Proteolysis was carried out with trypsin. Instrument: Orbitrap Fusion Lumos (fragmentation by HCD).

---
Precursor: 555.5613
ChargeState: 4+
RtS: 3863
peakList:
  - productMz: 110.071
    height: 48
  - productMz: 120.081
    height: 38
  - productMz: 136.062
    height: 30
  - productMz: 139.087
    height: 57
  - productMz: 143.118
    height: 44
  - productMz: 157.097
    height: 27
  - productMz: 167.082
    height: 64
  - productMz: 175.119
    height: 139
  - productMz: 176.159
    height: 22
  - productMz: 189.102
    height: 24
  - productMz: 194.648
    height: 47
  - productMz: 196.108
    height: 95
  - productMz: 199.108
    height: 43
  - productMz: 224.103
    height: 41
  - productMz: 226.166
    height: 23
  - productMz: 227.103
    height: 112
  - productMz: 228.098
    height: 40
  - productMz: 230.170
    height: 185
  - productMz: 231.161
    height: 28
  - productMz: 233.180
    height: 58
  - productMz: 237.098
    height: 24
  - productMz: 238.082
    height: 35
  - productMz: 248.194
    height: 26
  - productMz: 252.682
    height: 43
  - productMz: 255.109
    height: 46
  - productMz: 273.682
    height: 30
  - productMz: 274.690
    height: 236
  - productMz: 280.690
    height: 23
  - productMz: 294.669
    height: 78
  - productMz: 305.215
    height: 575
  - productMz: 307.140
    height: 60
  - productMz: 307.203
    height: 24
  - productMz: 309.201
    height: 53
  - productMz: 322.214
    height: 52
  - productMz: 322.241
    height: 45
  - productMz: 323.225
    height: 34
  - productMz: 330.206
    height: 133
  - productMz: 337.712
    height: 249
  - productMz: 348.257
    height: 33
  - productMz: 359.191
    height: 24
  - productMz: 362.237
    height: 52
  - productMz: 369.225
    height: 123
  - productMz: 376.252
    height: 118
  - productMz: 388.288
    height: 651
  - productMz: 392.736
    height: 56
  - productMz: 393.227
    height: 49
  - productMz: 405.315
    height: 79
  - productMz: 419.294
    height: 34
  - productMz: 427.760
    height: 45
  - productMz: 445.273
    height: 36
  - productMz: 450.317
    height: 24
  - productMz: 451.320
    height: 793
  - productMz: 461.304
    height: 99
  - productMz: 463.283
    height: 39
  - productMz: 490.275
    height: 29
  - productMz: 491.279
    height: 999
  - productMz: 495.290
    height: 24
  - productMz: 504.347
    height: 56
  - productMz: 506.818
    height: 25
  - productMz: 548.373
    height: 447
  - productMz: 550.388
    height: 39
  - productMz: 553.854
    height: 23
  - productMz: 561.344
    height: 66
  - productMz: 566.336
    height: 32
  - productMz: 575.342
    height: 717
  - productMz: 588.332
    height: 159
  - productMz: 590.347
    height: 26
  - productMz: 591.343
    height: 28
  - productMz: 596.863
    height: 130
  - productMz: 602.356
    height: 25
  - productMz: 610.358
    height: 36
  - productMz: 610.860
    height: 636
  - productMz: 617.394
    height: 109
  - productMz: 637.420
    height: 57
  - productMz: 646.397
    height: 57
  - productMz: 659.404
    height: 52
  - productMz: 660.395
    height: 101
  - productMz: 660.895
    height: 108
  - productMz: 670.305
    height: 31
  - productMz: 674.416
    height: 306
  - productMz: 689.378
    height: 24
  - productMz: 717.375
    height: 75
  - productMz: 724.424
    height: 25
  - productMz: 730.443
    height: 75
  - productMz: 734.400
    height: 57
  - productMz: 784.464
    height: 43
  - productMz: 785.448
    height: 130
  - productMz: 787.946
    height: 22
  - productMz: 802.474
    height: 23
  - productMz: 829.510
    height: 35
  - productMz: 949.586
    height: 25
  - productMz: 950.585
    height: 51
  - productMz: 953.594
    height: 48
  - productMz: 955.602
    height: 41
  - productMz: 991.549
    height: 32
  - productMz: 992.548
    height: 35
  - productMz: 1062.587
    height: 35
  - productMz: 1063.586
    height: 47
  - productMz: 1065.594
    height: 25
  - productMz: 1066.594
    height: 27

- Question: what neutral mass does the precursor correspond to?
  The expression (m/z − 1.00728) × 4 evaluates to 2218.216 Da.

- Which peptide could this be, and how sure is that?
  (tmtpro)-ADPEK(tmtpro)AVQGS(ph)PK(tmtpro) (prob. 0.99)

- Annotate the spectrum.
  199.108 is PE-CO internal, 226.166 is y1++, 227.103 is PE internal, 274.690 is y2++, 305.215 is whole tag, 309.201 is y3-H3PO4++, 337.712 is y4-H3PO4++, 348.257 is a1, 376.252 is b1, 451.320 is y1, 463.283 is a2, 491.279 is b2, 504.347 is K(tmtpro)A internal, 548.373 is y2, 566.336 is b5-H2O++, 575.342 is b5++, 588.332 is b3, 610.860 is b6++, 617.394 is y3-H3PO4, 659.404 is PEK(tmtpro) internal, 660.395 is b7++, 660.895 is b7++ iso1, 674.416 is y4-H3PO4, 689.378 is a4, 717.375 is b4, 724.424 is b8++, 730.443 is PEK(tmtpro)A internal, 802.474 is y5-H3PO4, 829.510 is PEK(tmtpro)AV internal

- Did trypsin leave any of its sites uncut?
  1, C-terminal to K5.

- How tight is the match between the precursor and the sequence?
  Theory gives m/z 555.5618; the error is then -0.9 ppm.

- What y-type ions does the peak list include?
  y1 and y2.